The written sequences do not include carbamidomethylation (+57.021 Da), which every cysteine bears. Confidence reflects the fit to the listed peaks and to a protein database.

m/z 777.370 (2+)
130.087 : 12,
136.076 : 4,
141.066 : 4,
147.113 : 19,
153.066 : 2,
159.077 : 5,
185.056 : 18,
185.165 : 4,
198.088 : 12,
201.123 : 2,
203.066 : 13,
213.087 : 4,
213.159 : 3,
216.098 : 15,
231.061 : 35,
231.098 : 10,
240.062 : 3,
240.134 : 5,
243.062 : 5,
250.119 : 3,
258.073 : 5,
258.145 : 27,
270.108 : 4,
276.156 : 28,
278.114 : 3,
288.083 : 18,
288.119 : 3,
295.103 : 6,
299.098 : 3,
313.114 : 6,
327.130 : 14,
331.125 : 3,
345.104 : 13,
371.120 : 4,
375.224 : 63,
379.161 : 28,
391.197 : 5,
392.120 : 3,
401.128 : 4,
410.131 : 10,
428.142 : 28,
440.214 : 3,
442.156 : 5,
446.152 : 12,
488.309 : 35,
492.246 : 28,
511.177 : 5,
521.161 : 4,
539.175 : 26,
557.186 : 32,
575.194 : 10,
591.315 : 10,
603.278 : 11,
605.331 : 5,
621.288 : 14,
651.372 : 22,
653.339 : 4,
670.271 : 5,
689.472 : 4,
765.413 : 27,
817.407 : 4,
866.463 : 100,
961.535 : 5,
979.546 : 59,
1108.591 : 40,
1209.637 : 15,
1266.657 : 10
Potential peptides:
1. DDGGTEITNYIVEK - very high, 99%
Molecular formula: C66H104N16O27 | Calculated mass: 1552.7257 Da | Backbone bonds with an ion: 12 of 13 | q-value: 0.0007 | From protein: Titin (Ttn, A2ASS6) | Location: 30556-30569 | Taxon: Mus musculus | Measured neutral mass: 1552.725 Da
Fragment annotation:
  147.113 y1
  276.156 y2
  375.224 y3
  488.309 y4
  651.372 y5
  765.413 y6
  866.463 y7
  979.546 y8
  1108.591 y9
  1209.637 y10
  1266.657 y11
  231.061 b2
  288.083 b3
  345.104 b4
  446.152 b5
  575.194 b6
  130.087 y1-17
  258.145 y2-18
  961.535 y8-18
  653.339 y12-18^2+
  428.142 b5-18
  557.186 b6-18
  670.271 b7-18
  203.066 a2
  141.066 int GT-18
  159.077 int GT
  185.165 int IV-28
  198.088 int TN-18
  213.087 int TE-18
  213.159 int IV
  216.098 int TN
  231.098 int TE
  250.119 int NY-28
  270.108 int GTE-18
  278.114 int NY
  288.119 int GTE
  331.125 int DGGT
  379.161 int TNY
  391.197 int NYI
  492.246 int ITNY
  136.076 Imm-Y

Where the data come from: Sample origin: Mus musculus. Sample conditions: material: soleus muscle fiber sarcoplasm, laser-microdissected; extract: tryptic digest. Protease for the digest: trypsin. Acquired on Q Exactive.